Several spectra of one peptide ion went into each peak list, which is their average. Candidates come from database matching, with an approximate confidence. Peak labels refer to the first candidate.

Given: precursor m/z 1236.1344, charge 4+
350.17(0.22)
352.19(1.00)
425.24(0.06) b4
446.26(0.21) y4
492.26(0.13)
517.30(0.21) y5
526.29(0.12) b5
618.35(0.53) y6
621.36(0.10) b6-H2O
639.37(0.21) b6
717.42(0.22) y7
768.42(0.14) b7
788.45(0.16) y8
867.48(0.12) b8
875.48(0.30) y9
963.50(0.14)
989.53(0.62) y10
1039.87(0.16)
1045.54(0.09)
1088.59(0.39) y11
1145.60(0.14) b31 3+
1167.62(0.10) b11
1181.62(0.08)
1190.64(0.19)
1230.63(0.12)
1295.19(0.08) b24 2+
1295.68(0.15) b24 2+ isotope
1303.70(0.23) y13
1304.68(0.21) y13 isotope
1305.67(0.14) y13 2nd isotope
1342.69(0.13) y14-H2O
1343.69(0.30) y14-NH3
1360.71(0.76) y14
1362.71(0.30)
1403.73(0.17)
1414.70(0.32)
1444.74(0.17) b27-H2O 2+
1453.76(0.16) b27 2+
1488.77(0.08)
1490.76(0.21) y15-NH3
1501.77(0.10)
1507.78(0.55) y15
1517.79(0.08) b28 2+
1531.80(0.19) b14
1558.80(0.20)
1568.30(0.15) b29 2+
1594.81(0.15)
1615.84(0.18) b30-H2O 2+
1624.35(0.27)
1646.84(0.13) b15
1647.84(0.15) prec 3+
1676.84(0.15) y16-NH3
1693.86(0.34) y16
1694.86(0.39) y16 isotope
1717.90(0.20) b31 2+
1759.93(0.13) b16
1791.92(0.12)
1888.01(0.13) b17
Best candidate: LDPVTLEVTQAIHNDLKPFGATIN(+0.98)N(+0.98)TTQTLWFGNTVNSAVTAIDAK (prob. 0.75); alternatively LDPVTLEVTQAIHN(+0.98)DLKPFGATINN(+0.98)TTQTLWFGNTVNSAVTAIDAK (prob. 0.15); alternatively LDPVTLEVTQAIHN(+0.98)DLKPFGATIN(+0.98)NTTQTLWFGNTVNSAVTAIDAK (prob. 0.10)
Source protein: Uncharacterized protein YncE (yncE, P76116)
Protein's organism: Escherichia coli

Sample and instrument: The sample originates from Escherichia coli. Dissociation method: HCD.